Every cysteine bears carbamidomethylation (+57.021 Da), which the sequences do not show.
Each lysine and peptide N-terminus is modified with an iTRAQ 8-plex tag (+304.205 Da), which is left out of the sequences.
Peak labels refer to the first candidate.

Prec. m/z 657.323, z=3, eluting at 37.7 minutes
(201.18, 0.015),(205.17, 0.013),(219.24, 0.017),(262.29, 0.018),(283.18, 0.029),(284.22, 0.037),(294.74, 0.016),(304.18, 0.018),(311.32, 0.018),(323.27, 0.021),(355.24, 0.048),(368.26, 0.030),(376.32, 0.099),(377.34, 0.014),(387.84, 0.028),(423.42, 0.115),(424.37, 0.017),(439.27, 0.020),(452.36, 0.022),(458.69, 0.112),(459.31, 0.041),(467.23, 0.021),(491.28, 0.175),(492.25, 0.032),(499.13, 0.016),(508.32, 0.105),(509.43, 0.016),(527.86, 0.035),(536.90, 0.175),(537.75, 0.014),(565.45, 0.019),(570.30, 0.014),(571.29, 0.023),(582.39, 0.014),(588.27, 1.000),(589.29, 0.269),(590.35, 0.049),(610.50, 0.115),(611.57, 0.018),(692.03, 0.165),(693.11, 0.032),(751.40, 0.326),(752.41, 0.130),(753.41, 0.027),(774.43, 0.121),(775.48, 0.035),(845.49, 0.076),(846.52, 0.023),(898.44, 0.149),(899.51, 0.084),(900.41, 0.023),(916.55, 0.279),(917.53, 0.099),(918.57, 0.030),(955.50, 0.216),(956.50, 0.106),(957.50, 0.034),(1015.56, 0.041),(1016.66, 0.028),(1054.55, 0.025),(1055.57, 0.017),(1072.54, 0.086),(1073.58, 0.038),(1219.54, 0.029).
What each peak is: 588.27 y5; 751.40 y6; 898.44 y7; 955.50 y8; 1054.55 y9; 774.43 b5; 845.49 b6; 423.42 b6^2+; 916.55 b7; 458.69 b7^2+; 1015.56 b8; 508.32 b8^2+; 1072.54 b9; 536.90 b9^2+; 1219.54 b10; 610.50 b10^2+; 571.29 y5-NH3; 376.32 b1 or y3; 491.28 y4 or b2; 692.03 y13^2+ or b11^2+; 589.29 y5 iso1; 752.41 y6 iso1; 775.48 b5 iso1; 846.52 b6 iso1; 899.51 y7 iso1; 917.53 b7 iso1; 956.50 y8 iso1; 1016.66 b8 iso1; 1055.57 y9 iso1; 1073.58 b9 iso1
Ranking:
1. ADPGEAAVGFYPDNSR (prob. 99%)
Molecular formula: C79[13C]7H128N23[15N]O29
Intensity explained: 84%
Measured neutral mass: 1968.947 Da

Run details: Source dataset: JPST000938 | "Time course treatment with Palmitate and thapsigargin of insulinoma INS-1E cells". Sample: Rattus rattus. Cleavage enzyme: trypsin. Instrument: LTQ Orbitrap Velos (fragmentation by CID). Fragment tolerance: 0.5 m/z.